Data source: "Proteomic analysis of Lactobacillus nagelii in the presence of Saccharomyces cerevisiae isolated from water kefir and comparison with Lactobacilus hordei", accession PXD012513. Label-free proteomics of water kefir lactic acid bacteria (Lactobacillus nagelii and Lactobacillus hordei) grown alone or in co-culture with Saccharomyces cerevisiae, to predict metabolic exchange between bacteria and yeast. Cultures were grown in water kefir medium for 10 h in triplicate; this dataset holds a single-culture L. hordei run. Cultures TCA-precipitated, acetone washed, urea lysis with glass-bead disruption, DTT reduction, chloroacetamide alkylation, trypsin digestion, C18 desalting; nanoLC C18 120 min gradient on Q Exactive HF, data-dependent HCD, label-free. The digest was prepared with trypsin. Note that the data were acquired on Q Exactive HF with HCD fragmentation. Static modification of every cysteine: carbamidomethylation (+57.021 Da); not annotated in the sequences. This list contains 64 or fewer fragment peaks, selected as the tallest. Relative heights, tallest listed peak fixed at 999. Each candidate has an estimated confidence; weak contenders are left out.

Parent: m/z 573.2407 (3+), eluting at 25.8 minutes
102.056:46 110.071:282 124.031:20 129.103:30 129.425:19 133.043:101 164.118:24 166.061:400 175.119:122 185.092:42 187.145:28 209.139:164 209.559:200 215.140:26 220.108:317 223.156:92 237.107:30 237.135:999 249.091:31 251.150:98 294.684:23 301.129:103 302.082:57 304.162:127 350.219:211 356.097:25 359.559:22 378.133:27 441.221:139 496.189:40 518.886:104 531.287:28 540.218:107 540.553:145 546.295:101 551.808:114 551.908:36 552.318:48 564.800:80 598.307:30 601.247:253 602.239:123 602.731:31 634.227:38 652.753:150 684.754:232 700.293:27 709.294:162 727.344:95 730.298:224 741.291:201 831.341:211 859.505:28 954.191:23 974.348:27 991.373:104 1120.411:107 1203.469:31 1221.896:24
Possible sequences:
* VHITM[Oxidation]ECTECHER | 99%
Mods: oxidation on M5
Calculated monoisotopic mass: 1716.7018 Da
Error: -0.9 ppm
Bond coverage: 12 of 12
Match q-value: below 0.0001
Protein's organism: Liquorilactobacillus hordei
Measured neutral mass: 1716.700 Da
Order not shown by the fragments: none
Identified fragments:
102.056 imm. E
110.071 imm. H
133.043 imm. C(cam)
175.119 y1
187.145 int IT-CO
209.139 a2
215.140 int IT
223.156 int HI-CO
237.135 b2
249.091 int TM[Oxidation]
251.150 int HI
301.129 y4++
304.162 y2
350.219 b3
378.133 int TM[Oxidation]E
441.221 y3
496.189 y7++
540.218 y12+++
540.553 y12+++ M+1
551.908 precursor-CH4SO+++
598.307 b5
601.247 y4
634.227 y9++
652.753 y10-CH4SO++
684.754 y10++
709.294 y11-CH4SO++
727.344 b6
730.298 y5
741.291 y11++
831.341 y6
974.348 y7-NH3
991.373 y7
1120.411 y8